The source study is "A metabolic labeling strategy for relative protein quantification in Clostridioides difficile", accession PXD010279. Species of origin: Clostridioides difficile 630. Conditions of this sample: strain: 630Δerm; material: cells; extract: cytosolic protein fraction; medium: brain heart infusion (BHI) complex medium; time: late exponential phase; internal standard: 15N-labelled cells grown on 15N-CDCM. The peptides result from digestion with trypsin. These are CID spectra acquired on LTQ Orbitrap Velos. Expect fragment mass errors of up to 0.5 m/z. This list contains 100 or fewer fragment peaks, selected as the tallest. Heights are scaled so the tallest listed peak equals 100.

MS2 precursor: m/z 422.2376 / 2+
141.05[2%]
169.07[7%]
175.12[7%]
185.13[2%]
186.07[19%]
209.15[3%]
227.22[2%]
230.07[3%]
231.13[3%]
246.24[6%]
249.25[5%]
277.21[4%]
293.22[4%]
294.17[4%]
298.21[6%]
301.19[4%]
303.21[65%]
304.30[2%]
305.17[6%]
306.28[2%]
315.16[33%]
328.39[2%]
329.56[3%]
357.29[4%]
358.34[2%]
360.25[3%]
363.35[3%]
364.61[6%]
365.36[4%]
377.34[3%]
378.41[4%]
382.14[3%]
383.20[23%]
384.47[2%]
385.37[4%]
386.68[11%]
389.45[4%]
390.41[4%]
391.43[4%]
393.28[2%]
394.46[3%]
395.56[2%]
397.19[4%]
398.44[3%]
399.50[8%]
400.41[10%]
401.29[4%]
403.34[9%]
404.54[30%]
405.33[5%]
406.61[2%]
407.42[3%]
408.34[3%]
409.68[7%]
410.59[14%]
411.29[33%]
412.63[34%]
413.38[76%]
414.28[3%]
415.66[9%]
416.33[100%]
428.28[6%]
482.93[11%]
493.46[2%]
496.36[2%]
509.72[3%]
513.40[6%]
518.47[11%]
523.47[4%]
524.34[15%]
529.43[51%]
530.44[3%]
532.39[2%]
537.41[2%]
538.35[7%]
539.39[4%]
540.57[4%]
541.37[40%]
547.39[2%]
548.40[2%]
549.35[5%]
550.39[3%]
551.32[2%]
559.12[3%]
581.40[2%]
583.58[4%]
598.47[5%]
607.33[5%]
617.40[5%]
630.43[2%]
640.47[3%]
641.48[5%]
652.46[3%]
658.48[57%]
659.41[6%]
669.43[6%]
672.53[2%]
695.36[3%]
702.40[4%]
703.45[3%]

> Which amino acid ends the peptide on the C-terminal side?
The residue is arginine (R).

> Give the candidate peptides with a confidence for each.
ANEILGAR (0.95)

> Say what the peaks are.
169.07 b2-NH3, 175.12 y1, 186.07 b2, 246.24 y2, 298.21 b3-NH3, 303.21 y3, 315.16 b3, 386.68 y7++, 413.38 precursor-H2O++, 416.33 y4, 428.28 b4, 524.34 b5-NH3, 529.43 y5, 530.44 y5 iso1, 541.37 b5, 598.47 b6, 640.47 y6-H2O, 658.48 y6, 659.41 y6 iso1, 669.43 b7

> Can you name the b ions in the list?
b2, b3, b4, b5, b6 and b7.